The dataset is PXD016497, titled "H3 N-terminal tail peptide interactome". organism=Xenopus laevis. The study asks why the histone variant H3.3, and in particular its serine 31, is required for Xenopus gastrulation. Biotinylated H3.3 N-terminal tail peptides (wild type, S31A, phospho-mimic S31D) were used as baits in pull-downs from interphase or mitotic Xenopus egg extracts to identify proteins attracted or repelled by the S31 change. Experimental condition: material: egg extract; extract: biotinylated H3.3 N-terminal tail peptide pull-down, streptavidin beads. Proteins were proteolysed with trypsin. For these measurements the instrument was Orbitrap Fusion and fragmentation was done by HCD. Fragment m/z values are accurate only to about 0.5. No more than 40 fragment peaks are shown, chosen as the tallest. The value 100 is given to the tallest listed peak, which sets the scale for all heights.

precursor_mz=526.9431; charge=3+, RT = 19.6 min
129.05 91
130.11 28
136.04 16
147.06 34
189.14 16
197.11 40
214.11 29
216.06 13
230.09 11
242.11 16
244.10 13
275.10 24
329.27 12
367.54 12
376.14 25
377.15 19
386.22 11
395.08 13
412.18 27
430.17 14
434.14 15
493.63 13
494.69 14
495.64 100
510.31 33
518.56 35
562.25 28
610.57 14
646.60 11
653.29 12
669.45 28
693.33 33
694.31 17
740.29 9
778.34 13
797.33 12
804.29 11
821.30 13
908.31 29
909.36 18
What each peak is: 147.06 y1+ +K, 275.10 y2+ +K, 376.14 y3+ +T, 562.25 y5+ +AD, 693.33 y6+ +M, 821.30 y7+ +Q, 908.31 y8+ +S, 518.56 y9++ +Q, 669.45 y12++ +STL, 242.11 b2+ +QI, 329.27 b3+ +S, 430.17 b4+ +T, 129.05 y1-H2O+, 804.29 y7-NH3+, 412.18 b4-H2O+, 740.29 b7-H2O+, 214.11 a2+, 653.29 b6-H2O+ or b12++, 694.31 y6+ iso1, 909.36 y8+ iso1
Sequences that fit:
1) QISTLQSQMADTKK 0.98
Mods: none
Monoisotopic mass: 1577.8083 Da
Precursor mass error: -0.5 ppm
Share of listed intensity explained: 55%
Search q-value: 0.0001
Source protein: Myosin-9 (myh9.S, A0A1L8GGP5)
Taxon: Xenopus laevis
Precursor neutral mass: 1577.807 Da